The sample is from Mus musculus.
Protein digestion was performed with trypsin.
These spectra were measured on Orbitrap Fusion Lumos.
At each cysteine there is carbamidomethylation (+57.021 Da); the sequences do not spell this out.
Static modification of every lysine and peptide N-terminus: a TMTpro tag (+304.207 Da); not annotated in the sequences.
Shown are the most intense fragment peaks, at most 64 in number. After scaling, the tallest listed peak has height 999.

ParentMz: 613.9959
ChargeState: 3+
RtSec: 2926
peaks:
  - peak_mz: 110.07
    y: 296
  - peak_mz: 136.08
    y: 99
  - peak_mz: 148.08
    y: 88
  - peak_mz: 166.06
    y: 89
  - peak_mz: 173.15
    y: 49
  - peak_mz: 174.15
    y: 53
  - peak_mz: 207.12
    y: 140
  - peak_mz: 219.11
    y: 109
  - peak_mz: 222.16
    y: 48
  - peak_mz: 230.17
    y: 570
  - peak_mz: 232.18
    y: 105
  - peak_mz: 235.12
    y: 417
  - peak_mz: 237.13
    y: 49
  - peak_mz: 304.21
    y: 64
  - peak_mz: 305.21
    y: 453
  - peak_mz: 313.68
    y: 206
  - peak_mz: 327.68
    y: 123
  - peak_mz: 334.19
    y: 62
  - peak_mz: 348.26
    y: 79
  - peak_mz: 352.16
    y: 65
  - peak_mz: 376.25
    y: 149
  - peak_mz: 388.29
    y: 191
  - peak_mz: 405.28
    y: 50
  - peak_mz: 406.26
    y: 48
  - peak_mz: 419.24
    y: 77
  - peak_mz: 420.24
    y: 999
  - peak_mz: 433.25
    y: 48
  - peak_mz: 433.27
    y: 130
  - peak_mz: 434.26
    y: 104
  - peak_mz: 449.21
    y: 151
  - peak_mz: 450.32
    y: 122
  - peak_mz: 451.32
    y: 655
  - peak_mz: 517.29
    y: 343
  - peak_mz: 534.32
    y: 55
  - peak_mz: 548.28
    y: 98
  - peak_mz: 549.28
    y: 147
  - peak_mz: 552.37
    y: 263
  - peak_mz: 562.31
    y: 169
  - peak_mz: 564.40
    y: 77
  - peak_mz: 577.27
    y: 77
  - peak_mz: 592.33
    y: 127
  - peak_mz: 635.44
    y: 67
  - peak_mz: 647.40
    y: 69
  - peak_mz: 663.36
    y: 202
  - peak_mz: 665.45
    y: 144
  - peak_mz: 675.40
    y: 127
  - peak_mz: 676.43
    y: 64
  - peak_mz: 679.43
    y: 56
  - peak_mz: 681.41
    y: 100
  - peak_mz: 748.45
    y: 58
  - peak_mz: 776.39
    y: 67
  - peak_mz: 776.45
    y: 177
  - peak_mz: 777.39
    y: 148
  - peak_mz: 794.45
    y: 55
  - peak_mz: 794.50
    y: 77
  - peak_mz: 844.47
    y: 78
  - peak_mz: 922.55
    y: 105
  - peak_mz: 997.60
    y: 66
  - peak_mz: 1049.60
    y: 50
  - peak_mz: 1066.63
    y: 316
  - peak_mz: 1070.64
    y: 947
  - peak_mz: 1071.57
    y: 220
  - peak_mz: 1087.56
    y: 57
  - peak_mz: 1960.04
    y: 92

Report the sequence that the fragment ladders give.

Taking the precursor at m/z 613.9959 with its charge of 3+, we get a neutral mass of 1838.966 Da.

Here is the y series, read from the C-terminus and starting from water plus a proton (19.018):
y1 451.32: +432.30 = K(+304.21)
y2 552.37: +101.05 = T
y3 681.41: +129.04 = E
y4 844.47: +163.06 = Y
y6 1087.56: +243.09 = a gap (could be D + Q, or E + N, or G + W, in either order)
Delta mass, final y ion to intact peptide (MH+): 752.41 = residues not identified by this step

b ions in order from the N-terminus, measured from a proton (1.007):
b1 420.24: +419.23 = D with the terminal +304.21
b2 517.29: +97.05 = P

b 517.29 plus y 1087.56 differs from the neutral mass plus two protons by 236.13 = a gap (could be H + V, in either order)

Together the steps give DP[236.13 Da][243.09 Da]YETK, with each open stretch written as its mass.

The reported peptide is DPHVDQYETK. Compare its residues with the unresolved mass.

- HV: calculated 236.127, observed 236.13
- DQ: calculated 243.086, observed 243.09
Its calculated mass is 1838.966 Da, and the precursor gives 1838.966.

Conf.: 99%
Ions assigned: 110.07 (immonium H); 136.08 (immonium Y); 305.21 (tag ion); 327.68 (b3^2); 334.19 (internal PHV); 352.16 (internal HVD); 420.24 (b1); 449.21 (internal PHVD); 451.32 (y1); 517.29 (b2); 552.37 (y2); 577.27 (internal PHVDQ); 681.41 (y3); 844.47 (y4); 1087.56 (y6)